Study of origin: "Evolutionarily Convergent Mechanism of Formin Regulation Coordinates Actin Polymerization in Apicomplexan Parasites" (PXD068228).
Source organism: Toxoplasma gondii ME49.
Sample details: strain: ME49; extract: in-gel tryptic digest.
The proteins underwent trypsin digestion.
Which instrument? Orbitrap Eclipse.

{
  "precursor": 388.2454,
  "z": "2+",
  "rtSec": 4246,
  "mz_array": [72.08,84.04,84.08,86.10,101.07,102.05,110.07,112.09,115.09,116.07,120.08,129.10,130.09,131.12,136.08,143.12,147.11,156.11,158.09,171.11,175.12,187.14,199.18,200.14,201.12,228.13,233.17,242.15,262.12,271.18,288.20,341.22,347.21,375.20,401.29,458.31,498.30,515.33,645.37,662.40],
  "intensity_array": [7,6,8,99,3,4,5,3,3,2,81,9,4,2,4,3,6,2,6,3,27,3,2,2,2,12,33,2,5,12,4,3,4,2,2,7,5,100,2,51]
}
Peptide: LGFGLLR
Probability: 99%
Calculated mass: 774.4752 Da
Error: +1.3 ppm
Explained intensity: 58%
Bond coverage: 6 of 6
Protein: Uncharacterized protein (TGME49_257370, A0A125YUP8)
Assignments: 175.12: y1, 288.20: y2, 401.29: y3, 458.31: y4, 662.40: y6, 171.11: b2, 375.20: b4, 158.09: y1-NH3, 271.18: y2-NH3, 645.37: y6-NH3, 143.12: a2, 347.21: a4, 262.12: internal-GFG, 86.10: immonium L/I, 112.09: immonium R-NH3, 120.08: immonium F